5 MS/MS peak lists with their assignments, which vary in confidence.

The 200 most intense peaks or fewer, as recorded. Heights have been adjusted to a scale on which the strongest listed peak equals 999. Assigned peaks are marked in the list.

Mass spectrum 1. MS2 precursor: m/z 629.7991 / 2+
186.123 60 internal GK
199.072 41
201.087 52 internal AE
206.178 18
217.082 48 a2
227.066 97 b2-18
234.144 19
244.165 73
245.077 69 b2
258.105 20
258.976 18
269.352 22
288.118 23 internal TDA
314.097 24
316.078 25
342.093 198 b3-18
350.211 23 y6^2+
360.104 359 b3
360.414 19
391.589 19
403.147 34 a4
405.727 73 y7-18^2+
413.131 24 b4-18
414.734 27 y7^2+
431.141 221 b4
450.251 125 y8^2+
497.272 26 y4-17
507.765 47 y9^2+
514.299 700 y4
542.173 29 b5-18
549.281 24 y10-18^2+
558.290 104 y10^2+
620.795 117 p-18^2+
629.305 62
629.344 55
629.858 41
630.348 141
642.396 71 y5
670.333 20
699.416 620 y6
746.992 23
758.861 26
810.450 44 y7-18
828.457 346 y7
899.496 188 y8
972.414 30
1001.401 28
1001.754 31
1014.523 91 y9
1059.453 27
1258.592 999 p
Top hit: (fo)-DTDAEGKPLER
Certainty: 85%
Could also be: something unlisted (prob. 15%)

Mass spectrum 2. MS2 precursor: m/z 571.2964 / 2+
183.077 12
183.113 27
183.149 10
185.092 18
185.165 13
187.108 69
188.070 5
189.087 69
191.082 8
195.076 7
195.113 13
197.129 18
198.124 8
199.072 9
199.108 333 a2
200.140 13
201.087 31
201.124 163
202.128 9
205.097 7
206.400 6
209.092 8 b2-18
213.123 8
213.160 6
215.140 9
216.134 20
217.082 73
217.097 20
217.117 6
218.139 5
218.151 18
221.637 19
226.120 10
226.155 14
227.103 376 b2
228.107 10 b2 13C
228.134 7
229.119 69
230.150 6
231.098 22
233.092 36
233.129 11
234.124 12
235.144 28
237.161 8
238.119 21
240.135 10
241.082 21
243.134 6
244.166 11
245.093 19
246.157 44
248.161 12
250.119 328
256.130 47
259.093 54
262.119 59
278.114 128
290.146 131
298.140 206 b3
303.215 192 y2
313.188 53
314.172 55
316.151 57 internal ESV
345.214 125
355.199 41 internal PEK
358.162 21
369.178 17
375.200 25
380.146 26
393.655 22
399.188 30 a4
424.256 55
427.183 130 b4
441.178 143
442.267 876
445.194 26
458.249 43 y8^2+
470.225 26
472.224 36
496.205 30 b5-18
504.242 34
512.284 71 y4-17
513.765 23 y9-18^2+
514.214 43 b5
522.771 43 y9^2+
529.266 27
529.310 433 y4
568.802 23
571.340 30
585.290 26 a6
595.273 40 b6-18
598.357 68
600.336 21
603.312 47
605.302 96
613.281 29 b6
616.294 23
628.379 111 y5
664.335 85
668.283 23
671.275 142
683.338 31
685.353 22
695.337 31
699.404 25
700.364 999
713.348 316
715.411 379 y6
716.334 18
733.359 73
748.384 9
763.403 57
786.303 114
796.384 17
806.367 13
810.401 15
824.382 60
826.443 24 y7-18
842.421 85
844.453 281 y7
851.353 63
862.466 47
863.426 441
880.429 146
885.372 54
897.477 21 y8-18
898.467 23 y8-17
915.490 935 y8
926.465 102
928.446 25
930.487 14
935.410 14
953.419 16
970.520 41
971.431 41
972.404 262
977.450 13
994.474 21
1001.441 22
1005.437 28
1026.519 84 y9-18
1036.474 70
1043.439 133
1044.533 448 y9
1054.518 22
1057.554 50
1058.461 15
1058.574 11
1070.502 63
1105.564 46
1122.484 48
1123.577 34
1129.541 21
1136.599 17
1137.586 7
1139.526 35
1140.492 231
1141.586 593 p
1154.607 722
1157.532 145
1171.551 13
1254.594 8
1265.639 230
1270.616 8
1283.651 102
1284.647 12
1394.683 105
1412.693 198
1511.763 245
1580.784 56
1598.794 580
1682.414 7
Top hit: PEAESVPEKR
Certainty: 99%
Could also be: n/a

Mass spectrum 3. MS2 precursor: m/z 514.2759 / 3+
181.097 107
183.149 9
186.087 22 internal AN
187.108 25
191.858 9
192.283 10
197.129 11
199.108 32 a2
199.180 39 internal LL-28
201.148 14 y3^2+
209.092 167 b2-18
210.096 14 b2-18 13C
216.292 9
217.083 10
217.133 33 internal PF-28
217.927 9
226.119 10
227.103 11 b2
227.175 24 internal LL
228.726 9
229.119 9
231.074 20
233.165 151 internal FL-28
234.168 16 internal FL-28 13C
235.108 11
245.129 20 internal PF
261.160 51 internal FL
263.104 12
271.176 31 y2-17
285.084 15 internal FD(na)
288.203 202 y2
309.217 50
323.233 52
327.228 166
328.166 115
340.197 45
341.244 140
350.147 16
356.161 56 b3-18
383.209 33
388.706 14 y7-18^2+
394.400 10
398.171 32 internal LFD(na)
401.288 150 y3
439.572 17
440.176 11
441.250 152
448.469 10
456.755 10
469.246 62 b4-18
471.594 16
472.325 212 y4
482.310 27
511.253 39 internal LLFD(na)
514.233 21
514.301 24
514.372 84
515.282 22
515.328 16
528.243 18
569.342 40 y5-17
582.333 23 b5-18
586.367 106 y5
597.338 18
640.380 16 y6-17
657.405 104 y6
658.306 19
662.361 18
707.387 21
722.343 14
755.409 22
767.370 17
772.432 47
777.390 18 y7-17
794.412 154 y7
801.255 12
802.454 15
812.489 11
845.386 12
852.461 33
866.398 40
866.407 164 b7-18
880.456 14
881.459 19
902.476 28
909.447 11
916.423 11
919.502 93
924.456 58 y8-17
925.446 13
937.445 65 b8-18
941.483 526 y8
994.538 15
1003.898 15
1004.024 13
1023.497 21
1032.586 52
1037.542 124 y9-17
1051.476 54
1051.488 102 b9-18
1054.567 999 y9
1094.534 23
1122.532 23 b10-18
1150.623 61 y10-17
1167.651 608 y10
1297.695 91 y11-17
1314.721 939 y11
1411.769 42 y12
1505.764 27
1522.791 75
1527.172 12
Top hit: EPFLLFDANAILR and a sodium ion in place of a proton (+21.982 Da), position not fixed by the fragments
Certainty: 90%
Could also be: n/a

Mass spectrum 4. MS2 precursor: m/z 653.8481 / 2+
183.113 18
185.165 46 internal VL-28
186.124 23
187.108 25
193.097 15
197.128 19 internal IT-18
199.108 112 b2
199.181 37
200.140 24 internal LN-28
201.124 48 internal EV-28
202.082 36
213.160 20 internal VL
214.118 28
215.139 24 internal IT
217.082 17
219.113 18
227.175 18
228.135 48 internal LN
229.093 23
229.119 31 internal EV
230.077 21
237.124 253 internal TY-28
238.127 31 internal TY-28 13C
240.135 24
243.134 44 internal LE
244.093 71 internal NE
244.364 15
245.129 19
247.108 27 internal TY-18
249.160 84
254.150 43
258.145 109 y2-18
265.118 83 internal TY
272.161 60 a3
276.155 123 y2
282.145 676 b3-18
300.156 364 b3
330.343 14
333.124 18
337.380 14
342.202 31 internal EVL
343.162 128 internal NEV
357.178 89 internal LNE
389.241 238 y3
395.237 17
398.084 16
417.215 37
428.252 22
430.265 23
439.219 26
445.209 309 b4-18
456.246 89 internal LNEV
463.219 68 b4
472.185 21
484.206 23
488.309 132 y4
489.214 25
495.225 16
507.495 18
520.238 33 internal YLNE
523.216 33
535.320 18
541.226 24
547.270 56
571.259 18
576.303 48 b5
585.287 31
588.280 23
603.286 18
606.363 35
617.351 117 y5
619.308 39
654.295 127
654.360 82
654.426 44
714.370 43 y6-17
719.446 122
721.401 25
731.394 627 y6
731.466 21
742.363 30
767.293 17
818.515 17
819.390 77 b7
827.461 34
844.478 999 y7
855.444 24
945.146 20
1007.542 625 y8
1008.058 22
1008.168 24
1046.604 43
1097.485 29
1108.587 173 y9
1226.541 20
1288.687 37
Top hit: (fo)-GITYLNEVLEK
Certainty: 90%
Could also be: n/a

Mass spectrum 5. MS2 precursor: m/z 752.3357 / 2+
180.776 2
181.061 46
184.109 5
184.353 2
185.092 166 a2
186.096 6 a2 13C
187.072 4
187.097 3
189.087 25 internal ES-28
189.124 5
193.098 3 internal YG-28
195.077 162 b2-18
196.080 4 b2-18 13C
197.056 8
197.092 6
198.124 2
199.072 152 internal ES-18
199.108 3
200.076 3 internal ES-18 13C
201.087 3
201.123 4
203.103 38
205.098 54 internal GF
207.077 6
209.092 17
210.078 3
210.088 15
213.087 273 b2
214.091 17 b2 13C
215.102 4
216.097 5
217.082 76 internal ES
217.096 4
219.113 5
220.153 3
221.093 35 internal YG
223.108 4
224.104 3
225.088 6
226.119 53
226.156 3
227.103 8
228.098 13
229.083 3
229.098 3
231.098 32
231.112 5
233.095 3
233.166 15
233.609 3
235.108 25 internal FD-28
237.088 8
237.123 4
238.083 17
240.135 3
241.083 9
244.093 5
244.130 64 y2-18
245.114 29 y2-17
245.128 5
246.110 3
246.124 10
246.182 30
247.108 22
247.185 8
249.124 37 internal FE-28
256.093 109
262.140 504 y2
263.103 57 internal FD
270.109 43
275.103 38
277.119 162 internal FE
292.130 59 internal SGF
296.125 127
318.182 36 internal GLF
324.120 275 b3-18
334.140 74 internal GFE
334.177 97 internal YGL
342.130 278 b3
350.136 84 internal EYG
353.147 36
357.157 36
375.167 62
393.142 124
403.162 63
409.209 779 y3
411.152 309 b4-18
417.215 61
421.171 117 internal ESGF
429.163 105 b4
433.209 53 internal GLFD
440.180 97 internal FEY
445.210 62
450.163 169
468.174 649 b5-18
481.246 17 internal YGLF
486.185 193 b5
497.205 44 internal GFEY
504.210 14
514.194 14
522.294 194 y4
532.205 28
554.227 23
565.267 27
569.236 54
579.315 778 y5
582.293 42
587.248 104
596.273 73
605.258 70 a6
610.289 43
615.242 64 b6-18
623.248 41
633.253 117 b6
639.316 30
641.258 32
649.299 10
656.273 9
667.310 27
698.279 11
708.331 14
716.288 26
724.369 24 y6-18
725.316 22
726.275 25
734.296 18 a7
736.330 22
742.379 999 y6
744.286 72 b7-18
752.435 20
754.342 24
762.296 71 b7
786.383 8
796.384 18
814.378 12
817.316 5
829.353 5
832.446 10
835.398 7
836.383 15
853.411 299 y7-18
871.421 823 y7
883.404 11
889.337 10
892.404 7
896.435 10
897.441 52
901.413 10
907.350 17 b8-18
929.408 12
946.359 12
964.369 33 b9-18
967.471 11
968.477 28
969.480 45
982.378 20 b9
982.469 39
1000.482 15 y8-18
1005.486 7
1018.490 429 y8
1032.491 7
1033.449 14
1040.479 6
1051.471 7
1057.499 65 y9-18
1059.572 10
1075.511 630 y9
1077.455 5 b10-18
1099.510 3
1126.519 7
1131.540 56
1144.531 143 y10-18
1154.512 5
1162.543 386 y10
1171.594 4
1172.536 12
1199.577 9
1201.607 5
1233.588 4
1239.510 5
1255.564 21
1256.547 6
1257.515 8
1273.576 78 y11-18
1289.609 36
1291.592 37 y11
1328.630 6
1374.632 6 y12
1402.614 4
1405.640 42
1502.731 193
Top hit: ET(-h2o)ESGFEYGLFDK
Certainty: 60%
Could also be: E(-h2o)TESGFEYGLFDK (prob. 20%); ETE(-h2o)SGFEYGLFDK (prob. 10%)

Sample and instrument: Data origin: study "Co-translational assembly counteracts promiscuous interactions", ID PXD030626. Material from Saccharomyces cerevisiae was analysed. The study asks whether structural motifs in yeast nucleoporins drive co-translational assembly of nuclear pore subcomplexes. Quantitative mass spectrometry of StrepII-tagged Nsp1 pull-downs compared complex composition between Nup57 wild-type and Nup57 mutant strains (alpha-beta domain deletion and CCS1 chimeras with Nup82). Digest: trypsin. Acquisition instrument: Orbitrap Fusion Lumos. Where isotope peaks gave a fragment's charge, it was converted to its singly charged m/z.